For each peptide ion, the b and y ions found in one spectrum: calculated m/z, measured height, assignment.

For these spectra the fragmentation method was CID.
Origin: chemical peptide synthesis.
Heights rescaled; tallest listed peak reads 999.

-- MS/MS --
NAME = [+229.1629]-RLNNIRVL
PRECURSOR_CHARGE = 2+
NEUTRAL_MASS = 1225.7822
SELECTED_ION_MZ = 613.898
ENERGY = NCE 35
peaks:
(231.170,23)(y2)  (364.724,23)(y6²⁺)  (386.271,159)(b1)  (387.271,45)(y3)  (420.766,45)(b5²⁺)
(421.266,363)(y7²⁺)  (498.817,431)(b6²⁺)  (499.355,204)(b2)  (500.355,318)(y4)  (548.351,999)(b7²⁺)
(727.441,68)(b4)  (728.441,114)(y6)  (840.525,45)(b5)  (841.525,340)(y7)  (996.626,23)(b6)

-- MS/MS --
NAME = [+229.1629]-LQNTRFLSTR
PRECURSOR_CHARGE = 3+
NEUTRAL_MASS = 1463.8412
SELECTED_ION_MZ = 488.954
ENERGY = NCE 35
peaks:
(175.119,230)(y1)  (182.103,10)(y3²⁺)  (238.645,10)(y4²⁺)  (276.167,60)(y2)  (312.179,130)(y5²⁺)
(343.254,300)(b1)  (363.199,410)(y3)  (390.230,40)(y6²⁺)  (421.756,959)(b5²⁺)  (440.754,230)(y7²⁺)
(471.313,500)(b2)  (476.283,480)(y4)  (495.290,140)(b6²⁺)  (497.775,30)(y8²⁺)  (551.832,350)(b7²⁺)
(561.804,250)(y9²⁺)  (585.356,400)(b3)  (595.348,589)(b8²⁺)  (623.351,919)(y5)  (645.872,999)(b9²⁺)
(686.403,120)(b4)

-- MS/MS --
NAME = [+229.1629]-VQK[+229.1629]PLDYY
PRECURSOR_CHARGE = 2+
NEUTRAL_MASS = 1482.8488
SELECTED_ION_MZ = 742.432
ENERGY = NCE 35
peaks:
(329.239,40)(b1)  (456.308,20)(b4²⁺)  (457.297,30)(b2)  (512.850,70)(b5²⁺)  (570.363,999)(b6²⁺)
(573.255,10)(y4)  (651.895,110)(b7²⁺)  (670.308,40)(y5)  (814.555,60)(b3)  (1027.566,20)(y6)
(1139.719,20)(b6)  (1155.625,30)(y7)

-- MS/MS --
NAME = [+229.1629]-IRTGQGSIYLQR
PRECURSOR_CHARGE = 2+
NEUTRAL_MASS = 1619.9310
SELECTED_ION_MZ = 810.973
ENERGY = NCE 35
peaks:
(303.178,20)(y2)  (343.254,60)(b1)  (416.262,30)(y3)  (482.764,20)(y8²⁺)  (499.355,80)(b2)
(521.814,100)(b8²⁺)  (561.799,20)(y10²⁺)  (579.325,70)(y4)  (600.403,20)(b3)  (603.346,270)(b9²⁺)
(639.849,80)(y11²⁺)  (657.424,30)(b4)  (659.888,230)(b10²⁺)  (692.409,60)(y5)  (723.917,360)(b11²⁺)
(779.441,999)(y6)  (785.483,80)(b5)  (836.462,50)(y7)  (842.505,20)(b6)  (929.537,70)(b7)
(964.521,30)(y8)  (1021.543,110)(y9)  (1042.621,100)(b8)  (1122.590,240)(y10)  (1205.684,120)(b9)
(1278.691,10)(y11)  (1318.768,160)(b10)  (1446.827,420)(b11)

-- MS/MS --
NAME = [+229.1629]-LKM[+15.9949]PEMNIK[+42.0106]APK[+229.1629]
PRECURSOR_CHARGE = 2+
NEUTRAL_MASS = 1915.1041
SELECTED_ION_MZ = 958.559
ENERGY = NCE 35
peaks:
(376.276,360)(y1)  (545.285,30)(b7²⁺)  (601.827,50)(b8²⁺)  (618.385,40)(b3)  (714.471,40)(y4)
(715.437,999)(b4)  (770.925,130)(b11²⁺)  (787.436,300)(y11²⁺)  (844.480,10)(b5)  (941.598,40)(y6)
(1201.681,799)(y8)  (1202.647,380)(b8)  (1298.734,30)(y9)  (1372.753,10)(b9)  (1540.843,230)(b11)

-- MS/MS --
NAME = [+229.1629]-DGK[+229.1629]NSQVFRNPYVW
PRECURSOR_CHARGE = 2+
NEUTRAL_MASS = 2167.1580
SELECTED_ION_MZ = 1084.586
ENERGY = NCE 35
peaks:
(345.197,40)(b1)  (564.282,10)(y4)  (594.343,20)(b7²⁺)  (667.877,20)(b8²⁺)  (745.928,80)(b9²⁺)
(759.477,20)(b3)  (802.949,130)(b10²⁺)  (834.426,50)(y6)  (851.475,60)(b11²⁺)  (873.519,30)(b4)
(883.981,10)(y12²⁺)  (912.491,999)(y13²⁺)  (933.007,300)(b12²⁺)  (960.551,40)(b5)  (981.494,70)(y7)
(982.541,300)(b13²⁺)  (1088.610,30)(b6)  (1187.678,40)(b7)  (1208.621,20)(y9)  (1295.653,40)(y10)
(1334.747,30)(b8)  (1409.696,30)(y11)  (1490.848,20)(b9)  (1604.891,20)(b10)  (1823.975,60)(y13)

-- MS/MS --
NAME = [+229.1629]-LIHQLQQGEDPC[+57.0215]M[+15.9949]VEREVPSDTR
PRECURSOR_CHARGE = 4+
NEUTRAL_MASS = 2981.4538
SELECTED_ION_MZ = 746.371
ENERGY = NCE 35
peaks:
(276.167,353)(y2)  (297.202,50)(b3²⁺)  (343.254,61)(b1)  (361.232,353)(b4²⁺)  (417.774,161)(b5²⁺)
(456.338,141)(b2)  (480.249,30)(y8²⁺)  (481.803,272)(b6²⁺)  (544.770,40)(y9²⁺)  (545.832,272)(b7²⁺)
(574.343,61)(b8²⁺)  (575.278,101)(y5)  (593.397,282)(b3)  (594.304,91)(y10²⁺)  (612.601,10)(y15³⁺)
(631.609,10)(y16³⁺)  (638.864,121)(b9²⁺)  (667.822,30)(y11²⁺)  (674.347,30)(y6)  (696.378,555)(b10²⁺)
(716.981,40)(y18³⁺)  (721.456,161)(b4)  (727.365,71)(b16³⁺)  (770.379,252)(b17³⁺)  (796.364,545)(y13²⁺)
(797.362,565)(y20³⁺)  (803.389,373)(y7)  (834.540,131)(b5)  (835.752,50)(b19³⁺)  (853.877,121)(y14²⁺)
(880.743,20)(y22³⁺)  (898.437,30)(b13²⁺)  (903.105,999)(b21³⁺)  (918.399,91)(y15²⁺)  (936.788,30)(b22³⁺)
(946.909,434)(y16²⁺)  (947.971,141)(b14²⁺)  (962.598,61)(b6)  (1010.939,242)(y17²⁺)  (1012.493,71)(b15²⁺)
(1074.968,161)(y18²⁺)  (1088.533,10)(y9)  (1090.657,20)(b7)  (1131.510,111)(y19²⁺)  (1147.678,10)(b8)
(1155.064,20)(b17²⁺)  (1187.601,10)(y10)  (1195.539,20)(y20²⁺)  (1204.599,182)(b18²⁺)  (1253.125,30)(b19²⁺)
(1334.637,61)(y11)  (1391.748,30)(b10)

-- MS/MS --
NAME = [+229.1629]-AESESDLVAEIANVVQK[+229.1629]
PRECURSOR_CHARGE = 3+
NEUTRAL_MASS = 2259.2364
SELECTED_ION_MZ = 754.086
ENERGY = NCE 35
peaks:
(376.276,387)(y1)  (504.334,676)(y2)  (600.861,32)(y9²⁺)  (603.403,999)(y3)  (702.471,97)(y4)
(733.357,32)(b5)  (816.514,290)(y5)  (872.488,64)(y14²⁺)  (887.551,129)(y6)  (961.468,64)(b7)
(1060.536,193)(b8)  (1131.573,64)(b9)  (1260.616,97)(b10)  (1373.700,64)(b11)

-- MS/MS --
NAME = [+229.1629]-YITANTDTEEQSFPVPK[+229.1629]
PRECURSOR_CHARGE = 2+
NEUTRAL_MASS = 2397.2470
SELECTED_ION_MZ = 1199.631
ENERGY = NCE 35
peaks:
(376.276,50)(y1)  (393.234,70)(b1)  (473.328,999)(y2)  (506.318,70)(b2)  (572.397,20)(y3)
(607.365,80)(b3)  (669.450,420)(y4)  (678.402,60)(b4)  (792.445,70)(b5)  (816.518,120)(y5)
(893.493,50)(b6)  (903.550,100)(y6)  (946.976,50)(y15²⁺)  (1008.520,300)(b7)  (1031.609,70)(y7)
(1109.568,60)(b8)  (1160.651,160)(y8)  (1238.610,110)(b9)  (1289.694,20)(y9)  (1367.653,60)(b10)
(1390.742,100)(y10)  (1495.711,60)(b11)  (1505.769,20)(y11)  (1582.743,60)(b12)  (1606.816,30)(y12)
(1720.859,10)(y13)  (1729.812,80)(b13)  (1892.944,20)(y15)  (1925.933,70)(b15)

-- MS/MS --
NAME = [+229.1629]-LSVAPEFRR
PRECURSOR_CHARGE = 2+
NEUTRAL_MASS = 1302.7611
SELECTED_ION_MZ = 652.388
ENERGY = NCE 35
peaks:
(304.169,10)(y4²⁺)  (343.254,100)(b1)  (430.286,80)(b2)  (478.288,210)(y3)  (529.355,130)(b3)
(565.332,340)(b8²⁺)  (600.392,350)(b4)  (607.331,20)(y4)  (697.445,10)(b5)  (704.384,100)(y5)
(775.421,90)(y6)  (826.487,470)(b6)  (874.489,40)(y7)  (961.521,90)(y8)  (973.556,80)(b7)
(1129.657,999)(b8)

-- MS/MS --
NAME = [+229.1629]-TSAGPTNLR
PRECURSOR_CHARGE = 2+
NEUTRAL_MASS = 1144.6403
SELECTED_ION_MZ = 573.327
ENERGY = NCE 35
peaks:
(175.119,301)(y1)  (288.203,123)(y2)  (300.677,14)(y5²⁺)  (329.188,27)(y6²⁺)  (331.218,452)(b1)
(364.706,164)(y7²⁺)  (402.246,82)(y3)  (408.222,41)(y8²⁺)  (418.250,383)(b2)  (489.287,698)(b3)
(503.294,55)(y4)  (546.308,958)(b4)  (600.346,233)(y5)  (643.361,55)(b5)  (657.368,575)(y6)
(728.405,397)(y7)  (744.409,506)(b6)  (815.437,999)(y8)  (858.452,848)(b7)  (971.536,643)(b8)

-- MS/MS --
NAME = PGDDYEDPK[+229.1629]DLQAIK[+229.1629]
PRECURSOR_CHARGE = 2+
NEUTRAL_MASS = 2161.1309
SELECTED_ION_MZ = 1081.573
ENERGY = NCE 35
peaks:
(376.276,200)(y1)  (385.135,67)(b4)  (560.397,53)(y3)  (637.416,40)(y7²⁺)  (677.241,80)(b6)
(681.307,40)(b10²⁺)  (685.942,999)(y8²⁺)  (743.456,53)(y9²⁺)  (792.268,320)(b7)  (801.540,293)(y5)
(807.977,53)(y10²⁺)  (889.321,386)(b8)  (893.938,146)(b14²⁺)  (916.567,93)(y6)  (947.022,200)(y12²⁺)
(1004.536,93)(y13²⁺)  (1033.046,226)(y14²⁺)  (1246.579,53)(b9)  (1273.824,13)(y7)  (1361.606,173)(b10)
(1370.877,666)(y8)  (1485.904,27)(y9)  (1602.749,13)(b12)  (1614.947,80)(y10)  (1673.786,40)(b13)
(1778.010,13)(y11)  (1786.870,186)(b14)

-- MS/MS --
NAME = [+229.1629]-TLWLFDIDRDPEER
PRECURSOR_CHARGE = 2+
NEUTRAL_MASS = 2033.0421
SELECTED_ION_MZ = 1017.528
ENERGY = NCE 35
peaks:
(304.162,90)(y2)  (331.218,20)(b1)  (433.204,20)(y3)  (444.302,40)(b2)  (515.252,20)(y8²⁺)
(530.257,919)(y4)  (630.381,50)(b3)  (645.284,80)(y5)  (646.299,20)(y10²⁺)  (695.390,10)(b9²⁺)
(743.465,100)(b4)  (752.904,40)(b10²⁺)  (801.385,200)(y6)  (852.423,40)(y13²⁺)  (865.951,20)(b12²⁺)
(890.534,70)(b5)  (916.412,40)(y7)  (930.472,110)(b13²⁺)  (1005.561,220)(b6)  (1029.496,60)(y8)
(1118.645,30)(b7)  (1144.523,20)(y9)  (1233.672,290)(b8)  (1291.591,10)(y10)  (1389.773,40)(b9)
(1504.800,999)(b10)  (1730.895,100)(b12)  (1859.938,60)(b13)